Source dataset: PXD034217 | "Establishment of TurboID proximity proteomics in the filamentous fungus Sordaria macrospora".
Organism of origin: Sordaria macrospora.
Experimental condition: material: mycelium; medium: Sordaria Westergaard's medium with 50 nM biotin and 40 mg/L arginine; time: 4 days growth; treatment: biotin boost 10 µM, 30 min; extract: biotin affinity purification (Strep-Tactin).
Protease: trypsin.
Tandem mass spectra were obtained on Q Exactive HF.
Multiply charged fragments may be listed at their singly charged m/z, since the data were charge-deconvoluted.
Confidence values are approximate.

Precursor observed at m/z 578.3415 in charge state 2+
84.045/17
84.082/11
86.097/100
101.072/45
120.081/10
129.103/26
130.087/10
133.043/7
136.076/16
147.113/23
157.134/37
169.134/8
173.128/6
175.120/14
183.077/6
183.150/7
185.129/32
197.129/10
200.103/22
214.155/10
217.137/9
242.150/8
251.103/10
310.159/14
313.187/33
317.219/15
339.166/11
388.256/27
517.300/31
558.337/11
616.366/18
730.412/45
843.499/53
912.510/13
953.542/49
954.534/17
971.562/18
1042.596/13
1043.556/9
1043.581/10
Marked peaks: 147.113 y1 | 317.219 y3 | 388.256 y4 | 517.300 y5 | 616.366 y6 | 730.412 y7 | 843.499 y8 | 971.562 y9 | 1042.596 y10 | 185.129 b2 | 313.187 b3 | 129.103 y1-H2O | 130.087 y1-NH3 | 953.542 y9-H2O | 954.534 y9-NH3 | 157.134 a2 | 200.103 int. AQ | 214.155 int. QL-CO | 242.150 int. QL | 84.045 imm E-H2O | 84.082 imm K-NH3 | 86.097 imm L/I | 101.072 imm Q
Candidate: IAQLNVEAGIK
Probability correct: 0.99
Molecular formula: C51H90N14O16
Explained intensity: 79%
Bond coverage: 9 of 10
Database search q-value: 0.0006
Protein: Carbonic anhydrase (cas1, C1L335)
Location: 151-161
Species: Sordaria macrospora
Precursor neutral mass: 1154.668 Da
Residues the ladder does not order: G9-I10